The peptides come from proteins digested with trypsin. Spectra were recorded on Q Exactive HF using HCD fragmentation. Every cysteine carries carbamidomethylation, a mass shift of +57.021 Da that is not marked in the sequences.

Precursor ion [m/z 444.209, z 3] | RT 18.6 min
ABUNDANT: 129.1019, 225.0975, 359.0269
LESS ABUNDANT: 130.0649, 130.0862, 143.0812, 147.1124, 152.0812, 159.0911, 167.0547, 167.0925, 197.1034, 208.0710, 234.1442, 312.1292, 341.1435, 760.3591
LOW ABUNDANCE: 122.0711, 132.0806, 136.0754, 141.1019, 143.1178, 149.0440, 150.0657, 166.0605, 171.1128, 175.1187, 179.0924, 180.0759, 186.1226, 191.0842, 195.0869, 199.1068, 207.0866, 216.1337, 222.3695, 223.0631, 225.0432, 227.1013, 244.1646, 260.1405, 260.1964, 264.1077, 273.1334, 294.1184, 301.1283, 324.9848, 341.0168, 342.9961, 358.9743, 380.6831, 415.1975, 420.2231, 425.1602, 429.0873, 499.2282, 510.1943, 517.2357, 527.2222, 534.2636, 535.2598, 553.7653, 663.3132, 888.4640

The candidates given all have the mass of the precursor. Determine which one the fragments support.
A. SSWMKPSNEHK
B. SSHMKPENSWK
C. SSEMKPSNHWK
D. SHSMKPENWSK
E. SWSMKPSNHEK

The answer is D. Count the b and y ions that match: 2 for A, 8 for B, 1 for C, 10 for D and 2 for E.

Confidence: near certain
Assigned peaks: {"y1": 147.1124, "y2": 234.1442, "y3": 420.2231, "y4": 534.2636, "y5": 663.3132, "y6": 760.3591, "y6++": 380.6831, "y9++": 553.7653, "y10+++": 415.1975, "b2": 225.0975, "b3": 312.1292, "y1-H2O": 129.1019, "y1-NH3": 130.0862, "y2-H2O": 216.1337, "y4-NH3": 517.2357, "b2-H2O": 207.0866, "b3-H2O": 294.1184, "b4-H2O": 425.1602, "a2": 197.1034, "PEN internal": 341.1435, "PENW internal": 527.2222, "W immonium": 159.0911}